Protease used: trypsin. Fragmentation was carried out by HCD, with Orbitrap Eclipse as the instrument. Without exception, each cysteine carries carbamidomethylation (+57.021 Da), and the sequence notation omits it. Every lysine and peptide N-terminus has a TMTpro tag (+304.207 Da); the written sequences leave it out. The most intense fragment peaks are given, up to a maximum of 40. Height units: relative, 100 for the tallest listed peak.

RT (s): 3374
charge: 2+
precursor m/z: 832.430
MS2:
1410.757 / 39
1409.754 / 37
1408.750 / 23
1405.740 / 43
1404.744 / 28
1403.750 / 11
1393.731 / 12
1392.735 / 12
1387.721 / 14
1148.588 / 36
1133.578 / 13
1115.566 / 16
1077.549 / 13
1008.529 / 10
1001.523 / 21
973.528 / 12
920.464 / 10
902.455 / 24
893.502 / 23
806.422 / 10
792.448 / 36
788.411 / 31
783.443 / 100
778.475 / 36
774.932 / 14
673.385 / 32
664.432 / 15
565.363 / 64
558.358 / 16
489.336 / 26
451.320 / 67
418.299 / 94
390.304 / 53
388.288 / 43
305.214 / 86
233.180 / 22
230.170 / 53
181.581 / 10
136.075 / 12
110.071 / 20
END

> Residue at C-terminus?
Lysine [K].

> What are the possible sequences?
IAS[Phospho]DDNVNK, probability 0.99

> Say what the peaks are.
451.32 y1, 565.36 y2, 664.43 y3, 778.48 y4, 893.50 y5, 1008.53 y6, 418.30 b1, 489.34 b2, 1077.55 y7-H3PO4, 1148.59 y8-H3PO4, 558.36 b3-H3PO4, 673.39 b4-H3PO4, 788.41 b5-H3PO4, 902.46 b6-H3PO4, 1001.52 b7-H3PO4, 1115.57 b8-H3PO4, 390.30 a1, 783.44 prec-H3PO4^2, 305.21 intact tag

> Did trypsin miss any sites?
No site was missed.

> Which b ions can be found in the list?
b1 and b2.

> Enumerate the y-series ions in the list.
y1, y2, y3, y4, y5 and y6.

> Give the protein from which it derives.
Subtilisin-like protease 2 (SUB2, Q8IHZ5), residues 1322 to 1330.